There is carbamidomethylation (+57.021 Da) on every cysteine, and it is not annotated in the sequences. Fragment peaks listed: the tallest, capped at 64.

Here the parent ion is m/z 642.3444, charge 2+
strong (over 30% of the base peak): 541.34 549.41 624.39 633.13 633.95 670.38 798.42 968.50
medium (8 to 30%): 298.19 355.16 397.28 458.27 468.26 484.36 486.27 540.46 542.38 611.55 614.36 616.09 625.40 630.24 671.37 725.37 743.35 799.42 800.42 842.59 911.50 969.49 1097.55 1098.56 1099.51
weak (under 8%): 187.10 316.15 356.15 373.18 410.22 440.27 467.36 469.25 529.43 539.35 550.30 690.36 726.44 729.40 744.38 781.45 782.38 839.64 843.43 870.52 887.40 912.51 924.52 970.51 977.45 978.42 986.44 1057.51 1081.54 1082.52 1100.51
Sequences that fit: {"SVEGLQEGSVLR(+10)": 0.99}
Modifications: a heavy SILAC label on R12
Monoisotopic mass: 1282.6756 Da
Precursor mass error: -1.1 ppm
Matched intensity: 70%
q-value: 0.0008
Source protein: Clustered mitochondria protein homolog (CLUH, O75153)
Location: 106-117
Organism: Homo sapiens
Order taken from the database: S1-V2, L11-R12
Fragment annotation: b2 (187.10), y2 or b3-H2O (298.19), b3 (316.15), b4-H2O (355.16), b4 (373.18), y3 (397.28), a5 (458.27), y4-NH3 (467.36), b5-H2O (468.26), y4 (484.36), b5 (486.27), y10-H2O(2+) (540.46), y5 (541.34), y5 isotope (542.38), y10(2+) (549.41), b6 (614.36), p-H2O(2+) (633.13), y6 (670.38), y6 isotope (671.37), b7-H2O (725.37), b7 (743.35), b7 isotope (744.38), y7-NH3 (781.45), b8-H2O (782.38), y7 (798.42), y7 isotope (799.42), b8 (800.42), b9-NH3 (870.52), b9 (887.40), y8 (911.50), y8 isotope (912.51), y9 (968.50), b10 (986.44), b11-H2O (1081.54), y10 (1097.55), y10 isotope (1098.56)

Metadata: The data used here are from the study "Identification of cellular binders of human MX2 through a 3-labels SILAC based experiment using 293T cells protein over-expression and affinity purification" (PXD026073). Sample from Homo sapiens. The sample: strain: 293T; material: cell lysate; extract: streptavidin affinity purification. Peptides were generated by digestion with trypsin. Which instrument? LTQ Orbitrap Velos. Fragment masses are of low resolution, good to about 0.5 m/z.